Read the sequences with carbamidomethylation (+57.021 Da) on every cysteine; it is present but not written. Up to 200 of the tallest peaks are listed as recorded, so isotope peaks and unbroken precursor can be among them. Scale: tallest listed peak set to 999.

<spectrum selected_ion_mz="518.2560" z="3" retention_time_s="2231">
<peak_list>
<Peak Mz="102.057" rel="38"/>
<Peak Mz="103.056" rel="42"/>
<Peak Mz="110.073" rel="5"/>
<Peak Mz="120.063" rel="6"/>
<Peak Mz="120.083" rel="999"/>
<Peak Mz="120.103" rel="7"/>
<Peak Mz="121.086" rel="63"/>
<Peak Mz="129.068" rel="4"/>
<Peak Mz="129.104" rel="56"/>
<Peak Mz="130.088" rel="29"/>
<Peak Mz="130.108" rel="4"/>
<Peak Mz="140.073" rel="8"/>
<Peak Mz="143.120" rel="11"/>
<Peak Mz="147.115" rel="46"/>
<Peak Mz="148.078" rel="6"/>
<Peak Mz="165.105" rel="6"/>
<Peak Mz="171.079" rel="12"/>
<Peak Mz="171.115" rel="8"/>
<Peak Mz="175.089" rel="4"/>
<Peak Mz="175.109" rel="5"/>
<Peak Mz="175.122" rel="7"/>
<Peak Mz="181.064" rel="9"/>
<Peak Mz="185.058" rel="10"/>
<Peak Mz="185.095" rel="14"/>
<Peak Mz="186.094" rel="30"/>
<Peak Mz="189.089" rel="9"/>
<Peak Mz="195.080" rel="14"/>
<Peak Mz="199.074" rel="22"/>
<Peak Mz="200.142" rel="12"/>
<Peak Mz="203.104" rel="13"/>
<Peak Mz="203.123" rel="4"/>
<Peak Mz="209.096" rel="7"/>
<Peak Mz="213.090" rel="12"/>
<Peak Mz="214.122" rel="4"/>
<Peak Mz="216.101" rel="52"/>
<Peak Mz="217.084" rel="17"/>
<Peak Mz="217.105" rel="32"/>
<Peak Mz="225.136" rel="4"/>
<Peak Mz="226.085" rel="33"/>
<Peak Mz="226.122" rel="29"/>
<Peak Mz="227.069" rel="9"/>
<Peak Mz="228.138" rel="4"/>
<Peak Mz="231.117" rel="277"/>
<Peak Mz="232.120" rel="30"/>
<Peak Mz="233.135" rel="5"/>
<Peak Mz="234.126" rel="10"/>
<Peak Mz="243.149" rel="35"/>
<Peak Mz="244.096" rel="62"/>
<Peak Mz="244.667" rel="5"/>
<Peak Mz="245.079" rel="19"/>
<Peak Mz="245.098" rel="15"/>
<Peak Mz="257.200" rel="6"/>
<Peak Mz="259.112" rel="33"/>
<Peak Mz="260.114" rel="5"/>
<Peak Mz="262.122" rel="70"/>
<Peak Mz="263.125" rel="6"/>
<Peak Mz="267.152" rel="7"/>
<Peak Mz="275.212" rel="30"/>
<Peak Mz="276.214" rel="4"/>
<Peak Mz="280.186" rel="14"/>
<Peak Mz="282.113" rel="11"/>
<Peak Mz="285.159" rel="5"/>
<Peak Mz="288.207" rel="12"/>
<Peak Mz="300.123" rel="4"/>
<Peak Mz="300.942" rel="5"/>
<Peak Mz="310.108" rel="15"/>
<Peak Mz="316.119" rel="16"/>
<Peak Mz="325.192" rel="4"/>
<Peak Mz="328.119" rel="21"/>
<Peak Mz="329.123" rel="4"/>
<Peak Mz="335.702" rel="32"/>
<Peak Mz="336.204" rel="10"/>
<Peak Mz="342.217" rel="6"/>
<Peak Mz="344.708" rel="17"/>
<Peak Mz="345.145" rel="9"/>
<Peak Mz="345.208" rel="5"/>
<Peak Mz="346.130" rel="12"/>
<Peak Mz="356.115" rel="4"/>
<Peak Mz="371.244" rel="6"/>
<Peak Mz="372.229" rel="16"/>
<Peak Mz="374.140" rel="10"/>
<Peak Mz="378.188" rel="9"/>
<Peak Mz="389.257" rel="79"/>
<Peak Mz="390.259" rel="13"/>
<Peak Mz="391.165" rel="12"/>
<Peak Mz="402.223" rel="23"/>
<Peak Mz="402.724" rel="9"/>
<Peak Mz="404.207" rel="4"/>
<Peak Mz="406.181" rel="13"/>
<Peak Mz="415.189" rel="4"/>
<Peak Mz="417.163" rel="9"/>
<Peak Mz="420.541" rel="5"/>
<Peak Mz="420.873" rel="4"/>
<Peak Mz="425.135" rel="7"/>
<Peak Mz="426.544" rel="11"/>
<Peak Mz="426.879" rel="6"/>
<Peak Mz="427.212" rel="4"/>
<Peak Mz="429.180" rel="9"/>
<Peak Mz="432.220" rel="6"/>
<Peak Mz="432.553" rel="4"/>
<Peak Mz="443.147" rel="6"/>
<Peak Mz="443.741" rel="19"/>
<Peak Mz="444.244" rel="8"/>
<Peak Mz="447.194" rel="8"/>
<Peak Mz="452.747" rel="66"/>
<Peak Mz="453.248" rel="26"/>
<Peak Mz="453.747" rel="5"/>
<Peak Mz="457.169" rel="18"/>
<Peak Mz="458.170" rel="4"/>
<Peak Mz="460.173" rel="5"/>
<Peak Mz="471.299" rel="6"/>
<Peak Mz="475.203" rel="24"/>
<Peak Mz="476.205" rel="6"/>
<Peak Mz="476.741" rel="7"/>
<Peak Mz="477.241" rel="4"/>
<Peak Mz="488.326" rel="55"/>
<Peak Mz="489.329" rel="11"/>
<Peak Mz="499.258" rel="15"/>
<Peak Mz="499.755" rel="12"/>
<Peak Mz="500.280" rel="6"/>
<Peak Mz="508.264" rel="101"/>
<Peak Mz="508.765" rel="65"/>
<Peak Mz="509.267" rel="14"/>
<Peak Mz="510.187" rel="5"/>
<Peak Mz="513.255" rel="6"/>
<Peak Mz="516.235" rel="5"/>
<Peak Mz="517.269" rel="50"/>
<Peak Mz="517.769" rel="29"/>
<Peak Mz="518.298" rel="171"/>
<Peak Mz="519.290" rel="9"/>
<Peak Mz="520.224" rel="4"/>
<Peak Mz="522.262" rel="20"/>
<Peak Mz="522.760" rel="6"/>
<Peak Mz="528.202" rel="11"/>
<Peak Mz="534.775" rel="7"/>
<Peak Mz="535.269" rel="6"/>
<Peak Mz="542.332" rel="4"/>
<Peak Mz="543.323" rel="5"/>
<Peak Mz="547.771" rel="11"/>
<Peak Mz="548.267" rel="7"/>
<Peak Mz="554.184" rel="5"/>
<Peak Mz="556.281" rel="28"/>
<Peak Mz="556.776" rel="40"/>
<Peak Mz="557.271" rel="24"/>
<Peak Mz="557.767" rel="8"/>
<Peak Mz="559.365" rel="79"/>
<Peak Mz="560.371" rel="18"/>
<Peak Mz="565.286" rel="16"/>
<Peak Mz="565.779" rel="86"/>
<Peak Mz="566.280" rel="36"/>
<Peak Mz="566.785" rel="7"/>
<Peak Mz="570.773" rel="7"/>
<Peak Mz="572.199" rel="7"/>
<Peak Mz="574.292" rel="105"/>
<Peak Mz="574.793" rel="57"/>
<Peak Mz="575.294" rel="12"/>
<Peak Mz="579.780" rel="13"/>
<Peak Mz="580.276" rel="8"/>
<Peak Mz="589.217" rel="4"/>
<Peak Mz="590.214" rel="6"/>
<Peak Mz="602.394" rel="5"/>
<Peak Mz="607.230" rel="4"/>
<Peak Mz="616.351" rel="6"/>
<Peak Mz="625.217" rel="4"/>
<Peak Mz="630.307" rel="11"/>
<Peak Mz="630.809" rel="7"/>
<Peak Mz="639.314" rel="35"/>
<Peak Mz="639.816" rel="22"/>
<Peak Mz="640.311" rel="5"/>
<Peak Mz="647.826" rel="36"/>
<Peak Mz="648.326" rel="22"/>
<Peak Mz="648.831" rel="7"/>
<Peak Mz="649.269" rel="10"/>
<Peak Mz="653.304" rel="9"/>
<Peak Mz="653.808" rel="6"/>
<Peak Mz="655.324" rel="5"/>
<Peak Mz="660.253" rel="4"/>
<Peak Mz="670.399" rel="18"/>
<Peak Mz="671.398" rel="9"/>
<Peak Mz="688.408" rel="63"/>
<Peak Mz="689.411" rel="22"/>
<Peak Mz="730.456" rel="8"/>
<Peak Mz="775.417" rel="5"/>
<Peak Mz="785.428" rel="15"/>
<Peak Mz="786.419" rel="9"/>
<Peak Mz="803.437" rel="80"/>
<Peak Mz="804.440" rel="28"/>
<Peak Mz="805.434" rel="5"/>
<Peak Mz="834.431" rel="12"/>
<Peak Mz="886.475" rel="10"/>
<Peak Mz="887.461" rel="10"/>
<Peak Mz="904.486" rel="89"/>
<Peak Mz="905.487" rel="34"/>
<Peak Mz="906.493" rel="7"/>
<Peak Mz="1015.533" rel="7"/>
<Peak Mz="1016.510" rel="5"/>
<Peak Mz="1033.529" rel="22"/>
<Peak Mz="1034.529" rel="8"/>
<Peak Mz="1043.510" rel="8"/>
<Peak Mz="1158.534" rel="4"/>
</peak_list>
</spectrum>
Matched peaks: y1+ at 147.115; y2+ at 275.212; y3+ at 389.257; y4+ at 488.326; y4++ at 244.667; y5+ at 559.365; y5++ at 280.186; y6+ at 688.408; y6++ at 344.708; y7+ at 803.437; y7++ at 402.223; y8+ at 904.486; y8++ at 452.747; y9+ at 1033.529; y10++ at 574.292; y11++ at 647.826; y11+++ at 432.220; b2+ at 259.112; b3+ at 406.181; b4+ at 520.224; b5+ at 649.269; y1-H2O+ at 129.104; y1-NH3+ at 130.088; y2-H2O+ at 257.200; y3-H2O+ at 371.244; y3-NH3+ at 372.229; y4-NH3+ at 471.299; y5-NH3+ at 542.332; y6-H2O+ at 670.399; y6-H2O++ at 335.702; y7-H2O+ at 785.428; y8-H2O+ at 886.475; y8-NH3+ at 887.461; y8-H2O++ at 443.741; y9-NH3+ at 1016.510; y9-H2O++ at 508.264; y10-H2O++ at 565.286; y10-NH3++ at 565.779; y11-NH3++ at 639.314; a2+ at 231.117; a3+ at 378.188; int AV-CO at 143.120; int AV at 171.115; int TD-CO at 189.089; int TD-H2O at 199.074; int VN at 214.122; int NE-CO at 216.101; int TD at 217.084; int NE-H2O at 226.085; int DE-H2O at 227.069; int FN-CO at 234.126; int NK at 243.149; int NE at 244.096; int DE at 245.079; int FN at 262.122; int AVN at 285.159; int DEA at 316.119; int ETD-H2O at 328.119; int VNK at 342.217; int NET at 345.145; int ETD at 346.130; int FNE at 391.165; int DEAV at 415.189; int NETD at 460.173; immonium E at 102.057; immonium F at 120.083; immonium F 13C at 121.086; y1-H2O+ 13C at 130.108; a2+ 13C at 232.120; int NE 13C at 245.098; b2+ 13C at 260.114; int FN 13C at 263.125; y2+ 13C at 276.214; int ETD-H2O 13C at 329.123; y6-H2O++ 13C at 336.204; y6++ 13C at 345.208; y3+ 13C at 390.259; y7++ 13C at 402.724; y11+++ 13C at 432.553; y8-H2O++ 13C at 444.244; y8++ 13C at 453.248; y8++ 13C2 at 453.747; y4+ 13C at 489.329; y9-H2O++ 13C at 508.765; y9-H2O++ 13C2 at 509.267; y5+ 13C at 560.371; y10-NH3++ 13C at 566.280; y10-NH3++ 13C2 at 566.785; y10++ 13C at 574.793; y10++ 13C2 at 575.294; y11-NH3++ 13C at 639.816; y11-NH3++ 13C2 at 640.311; y11++ 13C at 648.326; y11++ 13C2 at 648.831; y6-H2O+ 13C at 671.398; y6+ 13C at 689.411; y7+ 13C at 804.440; y8+ 13C at 905.487; y8+ 13C2 at 906.493; y9+ 13C at 1034.529
ID: [-18.0106]-EFFNETDEAVNKK (75%)

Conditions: Experimental condition: material: bacterial cells; medium: meat simulation medium; time: exponential growth phase. Peptides were produced with trypsin as the protease. Acquisition: HCD on Q Exactive HF-X.